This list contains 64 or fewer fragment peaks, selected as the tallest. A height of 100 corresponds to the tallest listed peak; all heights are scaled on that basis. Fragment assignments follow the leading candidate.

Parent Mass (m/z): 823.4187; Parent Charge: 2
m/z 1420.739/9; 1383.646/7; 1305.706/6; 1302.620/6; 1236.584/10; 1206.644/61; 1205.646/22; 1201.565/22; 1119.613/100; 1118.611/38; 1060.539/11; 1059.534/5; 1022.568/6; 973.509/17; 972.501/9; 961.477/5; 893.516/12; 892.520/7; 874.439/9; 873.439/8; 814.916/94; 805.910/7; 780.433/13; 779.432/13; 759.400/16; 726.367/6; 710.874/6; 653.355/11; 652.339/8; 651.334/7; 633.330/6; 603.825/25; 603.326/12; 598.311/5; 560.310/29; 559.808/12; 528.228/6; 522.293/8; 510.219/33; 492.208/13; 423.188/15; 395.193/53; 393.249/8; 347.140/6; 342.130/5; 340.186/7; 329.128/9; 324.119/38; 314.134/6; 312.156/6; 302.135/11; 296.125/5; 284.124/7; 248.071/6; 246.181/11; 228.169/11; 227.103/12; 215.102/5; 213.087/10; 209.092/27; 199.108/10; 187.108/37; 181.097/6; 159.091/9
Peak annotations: [(246.18, "y2 +VK"), (393.25, "y3 +F"), (522.29, "y4 +E"), (651.33, "y5 +E"), (779.43, "y6 +K"), (892.52, "y7 +I"), (1118.61, "y9 +PE"), (559.81, "y9++"), (1205.65, "y10 +S"), (603.33, "y10++"), (227.10, "b2 +EP"), (342.13, "b3 +D"), (528.23, "b5 +VS"), (228.17, "y2-H2O"), (633.33, "y5-H2O"), (209.09, "b2-H2O"), (324.12, "b3-H2O"), (423.19, "b4-H2O"), (510.22, "b5-H2O"), (199.11, "a2"), (314.13, "a3"), (284.12, "int DVS-H2O"), (302.14, "int DVS"), (312.16, "int PDV"), (340.19, "int PEI"), (726.37, "int PEIKEE"), (780.43, "y6 isotope")]
Top candidate: EPDVSPEIKEEFVK, 0.70; alternatively EPDVSPELKEEFVK, 0.30
I/L variants: identical fragment masses.
Observed mass: 1644.823 Da

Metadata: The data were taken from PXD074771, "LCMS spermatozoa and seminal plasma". The sample originates from Equus caballus. Experimental condition: material: seminal plasma. Protease used: trypsin. Instrument used: Q Exactive HF. Fragmentation used: HCD.